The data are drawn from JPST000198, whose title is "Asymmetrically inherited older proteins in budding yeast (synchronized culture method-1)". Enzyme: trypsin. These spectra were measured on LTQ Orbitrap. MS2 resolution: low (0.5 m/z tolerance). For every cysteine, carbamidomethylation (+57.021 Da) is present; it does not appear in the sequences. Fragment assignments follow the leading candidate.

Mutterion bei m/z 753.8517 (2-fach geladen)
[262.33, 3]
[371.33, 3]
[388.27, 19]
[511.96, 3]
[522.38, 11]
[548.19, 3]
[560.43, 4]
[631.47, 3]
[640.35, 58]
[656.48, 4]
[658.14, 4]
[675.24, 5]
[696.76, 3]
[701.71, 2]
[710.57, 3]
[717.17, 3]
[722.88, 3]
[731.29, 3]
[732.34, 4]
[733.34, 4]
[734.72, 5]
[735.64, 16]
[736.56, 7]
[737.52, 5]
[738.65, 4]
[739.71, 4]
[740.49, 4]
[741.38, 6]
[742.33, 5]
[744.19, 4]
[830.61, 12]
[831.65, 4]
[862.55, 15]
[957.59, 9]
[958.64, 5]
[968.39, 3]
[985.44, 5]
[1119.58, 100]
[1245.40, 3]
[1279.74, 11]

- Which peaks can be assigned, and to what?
  262.33 (y2); 371.33 (b3-NH3); 388.27 (b3); 511.96 (y8^2); 522.38 (y4); 560.43 (y9^2); 640.35 (y10^2); 742.33 (b6); 862.55 (y7); 968.39 (b8-NH3); 985.44 (b8); 1119.58 (y9); 1279.74 (y10)

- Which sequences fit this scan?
  NLCPCPGWFISR [0.99]

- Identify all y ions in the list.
  y2, y4, y7, y8, y9 and y10.

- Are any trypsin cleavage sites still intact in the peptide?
  There are none.

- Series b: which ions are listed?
  b3, b6 and b8.